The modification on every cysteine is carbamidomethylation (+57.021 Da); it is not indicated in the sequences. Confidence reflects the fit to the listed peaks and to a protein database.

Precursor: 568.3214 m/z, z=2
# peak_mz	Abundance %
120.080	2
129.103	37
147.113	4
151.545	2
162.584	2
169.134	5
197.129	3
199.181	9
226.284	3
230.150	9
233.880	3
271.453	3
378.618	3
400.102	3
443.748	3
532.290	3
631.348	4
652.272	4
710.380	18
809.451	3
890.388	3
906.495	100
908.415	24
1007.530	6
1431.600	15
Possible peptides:
1. KTPVYTAVEK (0.99)
Mods: none
Elemental formula: C52H86N12O16
Calculated mass: 1134.6285 Da
Precursor mass error: -0.2 ppm
Explained intensity: 70%
Bonds covered: 5 of 9
Neutral mass: 1134.628 Da
Fragment matches: y1 = 147.113, y6 = 710.380, y7 = 809.451, y8 = 906.495, y9 = 1007.530, b2 = 230.150, y1-H2O = 129.103, internal-PV-CO = 169.134, internal-PV = 197.129, internal-PVYTAV = 631.348

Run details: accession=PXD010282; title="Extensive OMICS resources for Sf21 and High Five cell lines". Species listed for the study: Spodoptera frugiperda and Trichoplusia ni. Conditions of this sample: strain: High Five; material: cells; extract: tryptic peptides, high pH reversed-phase prefractionated; method: MaxQuant Andromeda peak list, HCD FTMS. The proteins had been digested by trypsin. Processing: isotope clusters collapsed and converted to charge 1; other peaks left as measured.